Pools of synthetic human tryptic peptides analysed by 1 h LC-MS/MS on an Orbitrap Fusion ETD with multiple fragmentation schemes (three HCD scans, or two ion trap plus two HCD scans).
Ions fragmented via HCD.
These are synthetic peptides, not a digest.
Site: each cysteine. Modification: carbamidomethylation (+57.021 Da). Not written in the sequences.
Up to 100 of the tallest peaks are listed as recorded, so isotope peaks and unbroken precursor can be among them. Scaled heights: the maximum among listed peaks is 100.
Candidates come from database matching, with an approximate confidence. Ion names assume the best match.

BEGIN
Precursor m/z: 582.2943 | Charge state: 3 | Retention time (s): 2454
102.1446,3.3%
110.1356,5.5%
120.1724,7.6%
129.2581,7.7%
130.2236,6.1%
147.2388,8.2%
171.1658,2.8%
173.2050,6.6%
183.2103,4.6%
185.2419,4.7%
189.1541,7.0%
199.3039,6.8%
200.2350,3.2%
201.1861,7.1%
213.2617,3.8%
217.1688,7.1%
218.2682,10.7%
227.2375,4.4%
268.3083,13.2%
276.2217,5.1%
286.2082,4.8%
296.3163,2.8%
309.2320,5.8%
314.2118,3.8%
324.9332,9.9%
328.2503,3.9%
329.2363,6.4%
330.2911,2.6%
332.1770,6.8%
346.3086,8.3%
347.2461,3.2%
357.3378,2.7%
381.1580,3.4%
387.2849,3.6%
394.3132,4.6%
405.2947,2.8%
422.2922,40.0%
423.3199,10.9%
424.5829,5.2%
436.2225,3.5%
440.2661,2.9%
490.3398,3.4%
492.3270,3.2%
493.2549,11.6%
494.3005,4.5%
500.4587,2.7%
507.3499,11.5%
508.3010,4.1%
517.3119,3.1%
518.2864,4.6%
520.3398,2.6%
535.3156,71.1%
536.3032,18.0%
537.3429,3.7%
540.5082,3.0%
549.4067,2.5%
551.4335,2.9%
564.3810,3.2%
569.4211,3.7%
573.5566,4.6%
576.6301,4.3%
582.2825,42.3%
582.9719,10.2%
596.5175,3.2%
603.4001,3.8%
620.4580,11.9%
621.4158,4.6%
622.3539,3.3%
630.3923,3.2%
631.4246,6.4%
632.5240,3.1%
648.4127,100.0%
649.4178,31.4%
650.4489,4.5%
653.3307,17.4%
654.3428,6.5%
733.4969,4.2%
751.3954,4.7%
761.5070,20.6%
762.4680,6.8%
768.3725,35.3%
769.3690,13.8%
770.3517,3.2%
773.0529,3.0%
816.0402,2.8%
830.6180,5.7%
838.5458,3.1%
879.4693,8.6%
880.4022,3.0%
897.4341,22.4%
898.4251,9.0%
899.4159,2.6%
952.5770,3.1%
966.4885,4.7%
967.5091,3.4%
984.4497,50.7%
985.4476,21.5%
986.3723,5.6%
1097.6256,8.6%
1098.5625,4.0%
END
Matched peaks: 653.3307 = y11-H2O++ | 576.6301 = precursor-NH3+++
Best match: HGNLLLLSEDCFQAK (prob. 60%); else anything else (prob. 40%)